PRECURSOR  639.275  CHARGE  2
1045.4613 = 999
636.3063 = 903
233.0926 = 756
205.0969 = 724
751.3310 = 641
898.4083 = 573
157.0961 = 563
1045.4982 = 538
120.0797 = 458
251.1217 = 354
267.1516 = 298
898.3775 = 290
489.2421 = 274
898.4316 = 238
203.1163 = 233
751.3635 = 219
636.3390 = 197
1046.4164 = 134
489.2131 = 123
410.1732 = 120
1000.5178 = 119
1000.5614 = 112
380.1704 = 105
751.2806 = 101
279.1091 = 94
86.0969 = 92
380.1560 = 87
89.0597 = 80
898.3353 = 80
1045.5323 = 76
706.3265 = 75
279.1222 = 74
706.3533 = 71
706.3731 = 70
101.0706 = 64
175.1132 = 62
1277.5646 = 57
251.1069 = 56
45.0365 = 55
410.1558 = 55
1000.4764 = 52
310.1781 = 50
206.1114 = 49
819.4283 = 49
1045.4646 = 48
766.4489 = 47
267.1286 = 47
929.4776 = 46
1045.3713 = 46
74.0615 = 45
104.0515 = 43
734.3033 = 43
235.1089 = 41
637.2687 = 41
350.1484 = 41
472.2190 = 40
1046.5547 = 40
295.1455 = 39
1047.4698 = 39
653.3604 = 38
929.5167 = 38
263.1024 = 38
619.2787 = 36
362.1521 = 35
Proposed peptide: TMFFDFGQER
Certainty: 0.99
Modified residues: none
Elemental formula: C58H80N14O17S
Explained intensity: 52%
Taxon: Limosilactobacillus reuteri
Fragment matches:
  175.1132 y1 +R
  489.2421 y4 +GQE
  636.3063 y5 +F
  751.3310 y6 +D
  898.4083 y7 +F
  1045.4646 y8 +F
  233.0926 b2 +TM
  380.1704 b3 +F
  472.2190 y4-NH3
  619.2787 y5-NH3
  734.3033 y6-NH3
  362.1521 b3-H2O
  74.0615 a1
  205.0969 a2
  1277.5646 p
  235.1089 int(FD-CO)
  251.1217 int(MF-CO)
  263.1024 int(FD)
  267.1516 int(FF-CO)
  279.1091 int(MF)
  295.1455 int(FF)
  410.1732 int(FFD)
  101.0706 imm(Q)
  104.0515 imm(M)
  120.0797 imm(F)

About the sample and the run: The study characterizes membrane vesicles shed by Lactobacillus species and compares the protein content of purified vesicles with that of the producing cell pellets. Vesicles and pellets were harvested at 60 h from anaerobic MRS cultures in biological triplicate and analysed by shotgun proteomics. The digestion used trypsin. The data come from TripleTOF 5600.